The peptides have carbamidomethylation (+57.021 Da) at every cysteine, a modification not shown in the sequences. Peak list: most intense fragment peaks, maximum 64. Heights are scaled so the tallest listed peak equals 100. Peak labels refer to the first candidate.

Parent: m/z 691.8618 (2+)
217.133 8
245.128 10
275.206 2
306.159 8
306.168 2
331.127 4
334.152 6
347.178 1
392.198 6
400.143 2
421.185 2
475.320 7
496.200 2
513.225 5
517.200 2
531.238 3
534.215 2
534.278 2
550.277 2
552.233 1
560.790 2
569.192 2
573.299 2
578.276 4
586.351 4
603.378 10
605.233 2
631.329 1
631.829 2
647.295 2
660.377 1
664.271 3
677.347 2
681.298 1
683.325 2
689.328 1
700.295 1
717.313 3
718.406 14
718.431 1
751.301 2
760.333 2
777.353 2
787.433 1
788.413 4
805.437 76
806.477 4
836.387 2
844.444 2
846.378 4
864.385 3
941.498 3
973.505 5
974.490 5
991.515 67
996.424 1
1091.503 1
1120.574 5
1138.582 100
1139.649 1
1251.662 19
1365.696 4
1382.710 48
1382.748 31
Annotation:
a2	217.13
b2	245.13
y2	275.21
FW-CO internal	306.16
FW internal	334.15
b3	392.20
FWS internal	421.19
y4	475.32
WSDQ internal	517.20
a4	550.28
y9-H2O++	560.79
b4	578.28
y5-NH3	586.35
y5	603.38
b5-H2O	647.30
y6	718.41
y7-H2O	787.43
y7-NH3	788.41
y7	805.44
y8-H2O	973.51
y8-NH3	974.49
y8	991.52
y9-H2O	1120.57
y9	1138.58
y10	1251.66
prec	1382.71
Ranked matches:
* MIFWSDQSLKK 99%
Mods: none; Precursor error: +1.9 ppm; Explained intensity: 79%; Backbone bonds with an ion: 8 of 10; From protein: Low-density lipoprotein receptor-like (ldlrb, A0A8D0DDB6); Location: 447-457; Precursor neutral mass: 1381.709 Da; Order not shown by the fragments: S8-L9

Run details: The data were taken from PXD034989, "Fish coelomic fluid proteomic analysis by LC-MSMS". Digestion was done with trypsin. Mass spectrometer used: timsTOF Pro.